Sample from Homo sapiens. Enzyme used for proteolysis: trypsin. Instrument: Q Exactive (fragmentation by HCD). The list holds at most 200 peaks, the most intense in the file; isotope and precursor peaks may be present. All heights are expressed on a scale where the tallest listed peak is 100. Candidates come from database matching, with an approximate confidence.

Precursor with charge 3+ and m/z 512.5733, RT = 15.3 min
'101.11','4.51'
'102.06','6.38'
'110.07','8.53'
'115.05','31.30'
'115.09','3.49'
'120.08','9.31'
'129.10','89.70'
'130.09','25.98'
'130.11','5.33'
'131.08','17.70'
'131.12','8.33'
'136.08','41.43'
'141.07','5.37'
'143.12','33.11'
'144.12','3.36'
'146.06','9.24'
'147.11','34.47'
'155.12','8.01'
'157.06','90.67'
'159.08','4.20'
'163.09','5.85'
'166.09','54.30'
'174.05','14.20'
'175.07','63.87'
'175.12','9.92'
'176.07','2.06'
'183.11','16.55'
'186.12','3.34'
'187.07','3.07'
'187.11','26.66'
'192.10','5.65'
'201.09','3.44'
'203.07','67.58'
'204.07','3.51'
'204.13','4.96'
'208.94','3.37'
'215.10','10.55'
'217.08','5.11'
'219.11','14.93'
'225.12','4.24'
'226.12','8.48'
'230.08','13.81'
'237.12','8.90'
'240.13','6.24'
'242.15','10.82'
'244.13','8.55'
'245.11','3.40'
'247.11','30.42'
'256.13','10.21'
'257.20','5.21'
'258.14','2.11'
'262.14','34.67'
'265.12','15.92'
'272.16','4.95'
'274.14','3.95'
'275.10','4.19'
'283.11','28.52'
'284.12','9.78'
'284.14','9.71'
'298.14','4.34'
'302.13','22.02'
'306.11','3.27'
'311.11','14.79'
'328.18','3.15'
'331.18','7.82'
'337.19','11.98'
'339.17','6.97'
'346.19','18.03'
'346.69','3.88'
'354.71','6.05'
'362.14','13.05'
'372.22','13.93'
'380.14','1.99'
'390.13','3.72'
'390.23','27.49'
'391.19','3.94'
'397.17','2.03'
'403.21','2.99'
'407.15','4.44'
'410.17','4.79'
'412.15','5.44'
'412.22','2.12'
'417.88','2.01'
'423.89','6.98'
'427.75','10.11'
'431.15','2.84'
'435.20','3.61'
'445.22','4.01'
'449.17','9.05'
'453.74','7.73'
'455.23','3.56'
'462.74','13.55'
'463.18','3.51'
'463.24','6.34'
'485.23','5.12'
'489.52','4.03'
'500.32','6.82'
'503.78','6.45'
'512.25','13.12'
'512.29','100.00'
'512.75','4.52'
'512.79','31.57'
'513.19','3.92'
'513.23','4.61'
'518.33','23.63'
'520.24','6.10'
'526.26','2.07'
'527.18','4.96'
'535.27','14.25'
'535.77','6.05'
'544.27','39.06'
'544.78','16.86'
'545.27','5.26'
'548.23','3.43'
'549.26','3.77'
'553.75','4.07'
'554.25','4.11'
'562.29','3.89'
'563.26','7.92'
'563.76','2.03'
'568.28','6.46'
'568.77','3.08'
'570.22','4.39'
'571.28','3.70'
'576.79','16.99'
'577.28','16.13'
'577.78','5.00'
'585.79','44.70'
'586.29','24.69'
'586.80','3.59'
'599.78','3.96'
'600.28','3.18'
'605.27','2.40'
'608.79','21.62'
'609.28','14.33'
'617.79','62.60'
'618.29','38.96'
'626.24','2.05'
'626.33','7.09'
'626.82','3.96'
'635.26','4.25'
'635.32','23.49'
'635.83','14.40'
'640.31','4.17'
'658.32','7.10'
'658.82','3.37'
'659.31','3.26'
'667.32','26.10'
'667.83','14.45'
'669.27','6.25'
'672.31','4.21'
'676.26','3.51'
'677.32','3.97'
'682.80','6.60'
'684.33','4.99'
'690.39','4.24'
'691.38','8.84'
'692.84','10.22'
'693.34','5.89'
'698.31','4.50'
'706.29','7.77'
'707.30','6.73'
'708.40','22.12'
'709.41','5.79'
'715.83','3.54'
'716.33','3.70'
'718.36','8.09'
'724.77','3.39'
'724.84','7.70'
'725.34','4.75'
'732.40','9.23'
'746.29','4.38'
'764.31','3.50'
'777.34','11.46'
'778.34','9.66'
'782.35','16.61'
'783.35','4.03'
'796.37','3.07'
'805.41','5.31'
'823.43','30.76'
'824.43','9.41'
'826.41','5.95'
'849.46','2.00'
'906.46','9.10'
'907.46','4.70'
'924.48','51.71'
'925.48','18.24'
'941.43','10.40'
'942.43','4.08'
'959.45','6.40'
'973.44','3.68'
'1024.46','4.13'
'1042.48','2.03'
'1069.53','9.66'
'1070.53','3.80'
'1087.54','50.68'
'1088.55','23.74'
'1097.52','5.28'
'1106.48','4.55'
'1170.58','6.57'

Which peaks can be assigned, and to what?
147.11 y1 | 262.14 y2 | 390.23 y3 | 518.33 y4 | 708.40 y5 | 354.71 y5^2 | 823.43 y6 | 412.22 y6^2 | 924.48 y7 | 462.74 y7^2 | 1087.54 y8 | 544.27 y8^2 | 617.79 y9^2 | 667.32 y10^2 | 445.22 y10^3 | 724.84 y11^2 | 203.07 b2 | 302.13 b3 | 449.17 b4 | 129.10 y1-18 | 130.09 y1-17 | 244.13 y2-18 | 245.11 y2-17 | 372.22 y3-18 | 187.11 y3-17^2 | 500.32 y4-18 | 690.39 y5-18 | 691.38 y5-17 | 346.19 y5-17^2 | 805.41 y6-18 | 403.21 y6-18^2 | 906.46 y7-18 | 907.46 y7-17 | 453.74 y7-18^2 | 1069.53 y8-18 | 535.27 y8-18^2 | 1170.58 y9-64 | 585.79 y9-64^2 | 608.79 y9-18^2 | 635.32 y10-64^2 | 658.32 y10-18^2 | 692.84 y11-64^2 | 715.83 y11-18^2 | 716.33 y11-17^2 | 284.12 b3-18 | 431.15 b4-18 | 548.23 b5-64 | 764.31 b7-64 | 175.07 a2 | 274.14 a3 | 215.10 internal DV | 217.08 internal TD | 237.12 internal YT-28 | 247.11 internal VM(ox) | 257.20 internal KK | 265.12 internal YT | 283.11 internal M(ox)Y-28 | 306.11 internal DW(kyn) | 311.11 internal M(ox)Y | 362.14 internal DVM(ox) | 380.14 internal YTD | 407.15 internal TDW(kyn) | 410.17 internal VM(ox)Y | 412.15 internal M(ox)YT | 527.18 internal M(ox)YTD | 562.29 internal DW(kyn)KK | 570.22 internal YTDW(kyn) | 101.11 Imm-K | 136.08 Imm-Y | 130.11 y1-18 iso1 | 176.07 a2 iso1 | 204.07 b2 iso1 | 346.69 y5-17^2 iso1 | 463.24 y7^2 iso1 | 535.77 y8-18^2 iso1 | 544.78 y8^2 iso1 | 586.29 y9-64^2 iso1 | 586.80 y9-64^2 iso2 | 609.28 y9-18^2 iso1 | 618.29 y9^2 iso1 | 635.83 y10-64^2 iso1 | 658.82 y10-18^2 iso1 | 667.83 y10^2 iso1 | 693.34 y11-64^2 iso1 | 709.41 y5 iso1 | 725.34 y11^2 iso1 | 824.43 y6 iso1 | 925.48 y7 iso1 | 1070.53 y8-18 iso1 | 1088.55 y8 iso1

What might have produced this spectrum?
SDVM(ox)YTDW(kyn)KKDK
Conf.: 90%
Next best: nothing close